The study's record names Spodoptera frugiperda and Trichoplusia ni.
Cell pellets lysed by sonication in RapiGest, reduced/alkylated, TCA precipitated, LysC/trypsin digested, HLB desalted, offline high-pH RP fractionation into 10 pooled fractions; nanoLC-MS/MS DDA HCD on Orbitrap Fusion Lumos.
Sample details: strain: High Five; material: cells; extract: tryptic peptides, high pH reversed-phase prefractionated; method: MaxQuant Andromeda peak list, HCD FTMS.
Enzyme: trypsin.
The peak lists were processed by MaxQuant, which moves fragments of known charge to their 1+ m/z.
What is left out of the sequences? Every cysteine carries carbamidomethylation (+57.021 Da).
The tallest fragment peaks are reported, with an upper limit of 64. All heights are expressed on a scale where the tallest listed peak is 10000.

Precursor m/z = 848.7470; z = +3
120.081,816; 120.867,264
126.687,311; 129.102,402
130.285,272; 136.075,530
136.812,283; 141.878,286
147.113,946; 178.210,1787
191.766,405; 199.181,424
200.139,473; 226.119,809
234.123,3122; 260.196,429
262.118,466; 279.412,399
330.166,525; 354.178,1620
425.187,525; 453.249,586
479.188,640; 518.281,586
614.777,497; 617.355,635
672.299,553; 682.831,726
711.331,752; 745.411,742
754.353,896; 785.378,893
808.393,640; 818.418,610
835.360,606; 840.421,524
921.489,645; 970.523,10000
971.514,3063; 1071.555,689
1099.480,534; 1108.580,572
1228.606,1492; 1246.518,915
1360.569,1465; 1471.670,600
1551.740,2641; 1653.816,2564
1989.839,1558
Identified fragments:
- 147.11: y1+
- 260.20: y2+
- 518.28: y4+
- 617.36: y5+
- 745.41: y6+
- 970.52: y8+
- 1071.56: y9+
- 262.12: b2+
- 425.19: b3+
- 1246.52: b10+
- 1360.57: b11+
- 129.10: y1-H2O+
- 1099.48: b9-H2O+
- 614.78: b10-H2O++
- 234.12: a2+
- 226.12: int(PQ)
- 354.18: int(PQQ)
- 479.19: int(PHED)
- 711.33: int(PQQVEE)
- 120.08: F immonium
- 136.08: Y immonium
Plausible peptides:
* NFYTPHEDIENLTPQQVEELK 99%
Modifications: none; Formula: C113H170N28O39; Matched intensity: 52%; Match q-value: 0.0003; Protein: RNA helicase (LOC113501764, A0A7E5WDM0); Organism: Trichoplusia ni; Measured neutral mass: 2543.219 Da; Order not fixed by the main ion series: N1-F2, T4-E10, P14-Q15